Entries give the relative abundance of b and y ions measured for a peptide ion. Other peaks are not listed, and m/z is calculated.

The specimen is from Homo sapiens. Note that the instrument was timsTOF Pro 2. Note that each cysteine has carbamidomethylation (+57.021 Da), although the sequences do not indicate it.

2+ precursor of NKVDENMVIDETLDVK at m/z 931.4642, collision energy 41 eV
342.214 : 0.556 [b3]; 361.208 : 0.639 [y3]; 457.241 : 0.639 [b4]; 474.292 : 0.306 [y4]; 575.340 : 0.306 [y5]
586.283 : 0.917 [b5]; 819.409 : 0.556 [y7]; 930.435 : 0.278 [b8]; 932.494 : 0.861 [y8]; 1043.519 : 1.000 [b9]
1616.747 : 0.333 [b14]; 1619.783 : 0.278 [y14]

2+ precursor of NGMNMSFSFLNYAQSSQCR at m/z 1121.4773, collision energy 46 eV
548.196 : 1.000 [b5]; 635.228 : 0.681 [b6]; 637.272 : 0.319 [y5]; 836.368 : 0.298 [y7]; 869.328 : 0.447 [b8]
1113.474 : 0.532 [y9]; 1129.480 : 0.681 [b10]; 1226.558 : 0.511 [y10]; 1373.627 : 0.468 [y11]; 1460.659 : 0.234 [y12]
1477.624 : 0.234 [b13]

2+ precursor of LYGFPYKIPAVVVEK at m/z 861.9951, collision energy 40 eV
277.155 : 0.737 [b2]; 334.176 : 0.540 [b3]; 375.224 : 0.619 [y3]; 481.245 : 0.158 [b4]; 741.451 : 1.000 [y7]
854.535 : 0.290 [y8]; 982.540 : 0.290 [b8]; 1242.746 : 0.145 [y11]; 1348.766 : 0.171 [b12]

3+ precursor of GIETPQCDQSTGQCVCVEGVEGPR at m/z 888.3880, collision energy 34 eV
329.193 : 0.122 [y3]; 401.203 : 0.317 [b4]; 458.236 : 0.122 [y4]; 501.737 : 0.293 [y9²⁺]; 551.271 : 0.317 [y10²⁺]
614.326 : 0.317 [y6]; 626.314 : 0.671 [b6]; 631.287 : 0.317 [y11²⁺]; 743.368 : 0.305 [y7]; 774.351 : 0.708 [y14²⁺]
786.345 : 0.768 [b7]; 842.437 : 0.463 [y8]; 901.372 : 0.268 [b8]; 1002.467 : 0.585 [y9]; 1019.425 : 0.817 [y18²⁺]
1029.431 : 0.537 [b9]; 1101.536 : 0.524 [y10]; 1116.463 : 0.122 [b10]; 1131.980 : 0.134 [y20²⁺]; 1182.504 : 1.000 [y21²⁺]
1217.510 : 0.293 [b11]; 1261.566 : 0.768 [y11]

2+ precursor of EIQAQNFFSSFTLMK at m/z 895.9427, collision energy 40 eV
243.134 : 0.210 [b2]; 278.153 : 0.314 [y2]; 371.193 : 1.000 [b3]; 391.237 : 0.669 [y3]; 442.230 : 0.831 [b4]
492.285 : 0.597 [y4]; 570.288 : 0.742 [b5]; 639.353 : 0.645 [y5]; 684.331 : 0.081 [b6]; 726.385 : 0.484 [y6]
813.417 : 0.613 [y7]; 831.400 : 0.282 [b7]; 960.486 : 0.798 [y8]; 978.468 : 0.169 [b8]; 1065.500 : 0.081 [b9]
1107.554 : 0.089 [y9]; 1152.532 : 0.097 [b10]; 1221.597 : 0.460 [y10]; 1349.656 : 0.597 [y11]; 1420.693 : 0.661 [y12]
1548.752 : 0.081 [y13]

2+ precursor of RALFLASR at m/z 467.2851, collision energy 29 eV
341.230 : 0.441 [b3]; 446.272 : 0.169 [y4]; 488.298 : 0.915 [b4]; 593.341 : 0.424 [y5]; 601.382 : 0.848 [b5]
672.419 : 0.169 [b6]; 706.425 : 1.000 [y6]; 759.451 : 0.407 [b7]; 777.462 : 0.475 [y7]

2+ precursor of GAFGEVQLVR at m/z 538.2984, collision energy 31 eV
274.187 : 0.548 [y2]; 387.271 : 0.355 [y3]; 462.198 : 0.378 [b5]; 515.330 : 0.526 [y4]; 561.267 : 0.156 [b6]
614.398 : 0.363 [y5]; 743.441 : 0.511 [y6]; 800.462 : 1.000 [y7]; 947.531 : 0.333 [y8]

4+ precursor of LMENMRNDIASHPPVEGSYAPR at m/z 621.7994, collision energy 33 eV
272.172 : 0.457 [y2]; 488.248 : 0.424 [y9²⁺]; 536.775 : 1.000 [y10²⁺]; 605.304 : 0.576 [y11²⁺]; 650.326 : 0.348 [y6]
684.339 : 0.109 [y13²⁺]; 779.368 : 0.261 [y7]; 878.437 : 0.402 [y8]; 975.489 : 0.815 [y9]; 1072.542 : 0.663 [y10]
1275.582 : 0.130 [b11]

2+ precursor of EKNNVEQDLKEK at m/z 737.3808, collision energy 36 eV
258.145 : 0.646 [b2]; 276.155 : 0.708 [y2]; 632.361 : 1.000 [y5]; 760.420 : 0.305 [y6]; 842.400 : 0.659 [b7]
1198.606 : 0.622 [b10]

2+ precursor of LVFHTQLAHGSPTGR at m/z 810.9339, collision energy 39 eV
360.228 : 0.243 [b3]; 430.241 : 0.670 [y4]; 497.287 : 1.000 [b4]; 517.273 : 0.214 [y5]; 574.294 : 0.583 [y6]
598.335 : 0.350 [b5]; 711.353 : 0.272 [y7]; 726.393 : 0.272 [b6]; 782.390 : 0.641 [y8]; 839.477 : 0.097 [b7]
895.474 : 0.543 [y9]; 910.515 : 0.612 [b8]; 1023.533 : 0.107 [y10]; 1047.573 : 0.107 [b9]; 1124.581 : 0.301 [y11]
1191.627 : 0.097 [b11]; 1261.640 : 0.340 [y12]; 1408.708 : 0.485 [y13]; 1446.749 : 0.495 [b14]